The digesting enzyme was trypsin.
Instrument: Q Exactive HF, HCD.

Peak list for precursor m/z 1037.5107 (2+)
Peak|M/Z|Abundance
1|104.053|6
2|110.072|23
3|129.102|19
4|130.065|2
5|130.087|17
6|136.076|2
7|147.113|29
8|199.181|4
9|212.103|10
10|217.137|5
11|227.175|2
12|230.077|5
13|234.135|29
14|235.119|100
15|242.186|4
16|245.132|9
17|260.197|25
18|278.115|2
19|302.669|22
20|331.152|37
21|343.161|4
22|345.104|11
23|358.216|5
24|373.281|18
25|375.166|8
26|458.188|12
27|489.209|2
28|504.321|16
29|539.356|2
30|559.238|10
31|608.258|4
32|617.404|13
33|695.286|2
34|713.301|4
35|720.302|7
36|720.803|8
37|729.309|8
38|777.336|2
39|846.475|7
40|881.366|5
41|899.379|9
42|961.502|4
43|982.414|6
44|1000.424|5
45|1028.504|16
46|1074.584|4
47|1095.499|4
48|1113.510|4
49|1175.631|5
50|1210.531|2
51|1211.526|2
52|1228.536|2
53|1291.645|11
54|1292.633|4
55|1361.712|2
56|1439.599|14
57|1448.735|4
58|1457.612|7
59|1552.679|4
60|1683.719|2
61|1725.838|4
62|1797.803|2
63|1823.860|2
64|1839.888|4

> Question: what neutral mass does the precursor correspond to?
From (m/z − 1.00728) × 2 we get 2073.007 Da.

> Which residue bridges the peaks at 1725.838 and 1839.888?
Here the gap is 114.050, a match for asparagine (N) with its residue mass of 114.043.

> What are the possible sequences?
- HPNYNSWTLDNDIMLIK: 0.99

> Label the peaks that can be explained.
104.053  Imm-M
110.072  Imm-H
129.102  y1-H2O
130.087  y1-NH3
136.076  Imm-Y
147.113  y1
199.181  int LI-CO
212.103  int PN
217.137  int IM-CO
227.175  int LI
230.077  int DN
235.119  b2
242.186  y2-H2O
245.132  int IM
260.197  y2
278.115  int NY
331.152  b3-H2O
343.161  int LDN
345.104  int DND
358.216  int IML
373.281  y3
375.166  int PNY
458.188  int LDND
489.209  int PNYN
504.321  y4
608.258  b5-H2O
617.404  y5
695.286  b6-H2O
713.301  b6
720.302  b12-H2O++
720.803  b12-H2O++ iso1
729.309  b12++
777.336  b13-NH3++
846.475  y7
881.366  b7-H2O
899.379  b7
961.502  y8
982.414  b8-H2O
1000.424  b8
1028.504  precursor-H2O++
1074.584  y9
1095.499  b9-H2O
1113.510  b9
1175.631  y10
1210.531  b10-H2O
1211.526  b10-H2O iso1
1228.536  b10
1361.712  y11
1439.599  b12-H2O
1448.735  y12
1457.612  b12
1552.679  b13-H2O
1683.719  b14-H2O
1725.838  y14
1797.803  b15-NH3
1839.888  y15

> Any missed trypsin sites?
None present.

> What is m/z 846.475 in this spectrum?
m/z 846.475 is y7: the last 7 residues (NDIMLIK), charge 1+.